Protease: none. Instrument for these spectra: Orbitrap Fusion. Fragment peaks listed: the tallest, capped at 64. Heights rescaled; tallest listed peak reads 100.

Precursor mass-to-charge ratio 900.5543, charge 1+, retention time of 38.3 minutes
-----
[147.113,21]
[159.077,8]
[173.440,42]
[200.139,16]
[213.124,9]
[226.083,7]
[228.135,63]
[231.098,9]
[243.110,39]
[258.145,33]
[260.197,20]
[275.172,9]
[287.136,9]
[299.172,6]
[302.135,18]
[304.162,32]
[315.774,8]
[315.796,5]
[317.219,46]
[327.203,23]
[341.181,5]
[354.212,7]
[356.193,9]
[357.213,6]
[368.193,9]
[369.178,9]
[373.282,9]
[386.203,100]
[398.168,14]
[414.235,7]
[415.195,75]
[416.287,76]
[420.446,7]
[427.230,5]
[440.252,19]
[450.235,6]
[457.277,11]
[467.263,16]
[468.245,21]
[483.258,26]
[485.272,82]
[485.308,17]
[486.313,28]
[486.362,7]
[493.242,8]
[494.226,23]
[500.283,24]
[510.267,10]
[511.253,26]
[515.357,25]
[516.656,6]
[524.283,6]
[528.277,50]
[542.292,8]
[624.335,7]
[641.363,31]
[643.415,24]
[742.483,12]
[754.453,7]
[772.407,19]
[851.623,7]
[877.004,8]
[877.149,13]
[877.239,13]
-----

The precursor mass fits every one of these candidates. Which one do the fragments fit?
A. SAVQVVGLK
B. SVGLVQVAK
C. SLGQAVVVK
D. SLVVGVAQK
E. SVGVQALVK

Option A: SAVQVVGLK.

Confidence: very strong
Peak assignments:
mz,ion
386.20,b4
485.27,b5
416.29,y4
228.14,int VQ
317.22,y3
258.15,b3
641.36,b7
515.36,y5
643.42,y6
327.20,int VQV
468.25,b5-NH3
147.11,y1
260.20,y2
200.14,int VQ-CO
467.26,b5-H2O
742.48,y7
457.28,a5
369.18,b4-NH3
368.19,b4-H2O
159.08,b2
624.34,b7-NH3
754.45,b8
299.17,int AVQ